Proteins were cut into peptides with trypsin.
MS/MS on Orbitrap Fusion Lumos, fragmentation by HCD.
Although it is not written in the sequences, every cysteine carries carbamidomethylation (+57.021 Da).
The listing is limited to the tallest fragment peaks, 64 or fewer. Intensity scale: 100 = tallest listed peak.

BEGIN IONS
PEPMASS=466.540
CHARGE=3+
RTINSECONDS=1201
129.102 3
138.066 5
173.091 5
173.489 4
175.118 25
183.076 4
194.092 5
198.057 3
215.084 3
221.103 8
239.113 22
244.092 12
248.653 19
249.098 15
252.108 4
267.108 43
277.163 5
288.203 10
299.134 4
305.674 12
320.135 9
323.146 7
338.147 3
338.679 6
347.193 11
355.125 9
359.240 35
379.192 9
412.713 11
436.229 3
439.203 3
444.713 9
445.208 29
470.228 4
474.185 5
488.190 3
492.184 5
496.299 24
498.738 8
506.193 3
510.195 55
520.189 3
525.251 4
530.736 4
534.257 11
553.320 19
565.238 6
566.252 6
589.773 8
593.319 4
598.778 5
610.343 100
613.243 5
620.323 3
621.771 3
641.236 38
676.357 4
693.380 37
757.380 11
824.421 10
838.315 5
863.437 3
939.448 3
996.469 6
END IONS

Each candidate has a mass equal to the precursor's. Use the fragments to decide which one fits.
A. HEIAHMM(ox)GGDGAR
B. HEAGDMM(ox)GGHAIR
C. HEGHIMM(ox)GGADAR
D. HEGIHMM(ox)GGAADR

Choose B, HEAGDMM(ox)GGHAIR. Count of matched b and y ions: 3 for A, 19 for B, 3 for C and 3 for D.

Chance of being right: 99%
Fragment assignments:
175.118  y1
239.113  a2
244.092  AGD internal
248.653  y4(2+)
249.098  b2-H2O
252.108  GGH internal
267.108  b2
277.163  y5(2+)
288.203  y2
305.674  y6(2+)
320.135  b3-H2O
323.146  GGHA internal
338.147  b3
347.193  y7-CH4SO(2+)
359.240  y3
379.192  y7(2+)
412.713  y8-CH4SO(2+)
444.713  y8(2+)
445.208  parent-CH4SO(3+)
492.184  b5-H2O
496.299  y4
498.738  y10-CH4SO(2+)
510.195  b5
520.189  b10(2+)
530.736  y10(2+)
534.257  y11-CH4SO(2+)
553.320  y5
566.252  y11(2+)
593.319  y6-NH3
610.343  y6
613.243  a6
621.771  y12-H2O(2+)
641.236  b6
693.380  y7-CH4SO
757.380  y7
824.421  y8-CH4SO
838.315  b9-CH4SO
939.448  y9-CH4SO
996.469  y10-CH4SO